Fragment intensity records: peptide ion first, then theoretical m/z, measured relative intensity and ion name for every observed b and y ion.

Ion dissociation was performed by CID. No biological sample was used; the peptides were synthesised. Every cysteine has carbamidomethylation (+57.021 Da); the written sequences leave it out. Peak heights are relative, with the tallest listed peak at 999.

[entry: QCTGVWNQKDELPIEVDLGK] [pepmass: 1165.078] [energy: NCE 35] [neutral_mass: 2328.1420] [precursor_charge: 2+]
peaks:
432.245 <115> "y4"
531.314 <154> "y5"
546.234 <13> "b5"
614.327 <13> "y11^2"
660.356 <166> "y6"
742.404 <13> "y13^2"
773.440 <13> "y7"
846.356 <26> "b7"
870.493 <999> "y8"
892.465 <166> "y15^2"
899.925 <13> "b15^2"
941.999 <26> "y16^2"
949.459 <13> "b16^2"
970.510 <26> "y17^2"
983.577 <230> "y9"
1006.973 <13> "b17^2"
1021.034 <38> "y18^2"
1063.515 <51> "b18^2"
1102.510 <90> "b9"
1112.620 <218> "y10"
1217.537 <38> "b10"
1227.647 <205> "y11"
1346.579 <51> "b11"
1355.742 <90> "y12"
1459.663 <154> "b12"
1483.800 <64> "y13"
1597.843 <102> "y14"
1669.800 <26> "b14"
1783.922 <115> "y15"
1798.843 <26> "b15"
1882.991 <26> "y16"
1897.911 <26> "b16"
//

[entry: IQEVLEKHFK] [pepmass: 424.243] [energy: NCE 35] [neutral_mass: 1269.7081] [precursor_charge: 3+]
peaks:
147.113 <30> "y1"
216.124 <10> "y3^2"
242.150 <190> "b2"
280.171 <30> "y4^2"
294.181 <50> "y2"
371.193 <40> "b3"
401.235 <30> "y6^2"
431.240 <60> "y3"
450.769 <80> "y7^2"
470.261 <30> "b4"
489.274 <30> "b8^2"
515.290 <999> "y8^2"
559.335 <50> "y4"
562.809 <140> "b9^2"
579.319 <749> "y9^2"
583.345 <20> "b5"
688.378 <40> "y5"
712.388 <10> "b6"
801.462 <30> "y6"
//

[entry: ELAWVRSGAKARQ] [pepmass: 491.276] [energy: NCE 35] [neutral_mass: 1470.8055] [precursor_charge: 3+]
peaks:
243.134 <20> "b2"
437.254 <90> "y8^2"
485.759 <999> "b9^2"
486.789 <90> "y9^2"
579.828 <110> "y10^2"
615.347 <460> "y11^2"
630.368 <80> "y6"
671.889 <20> "y12^2"
//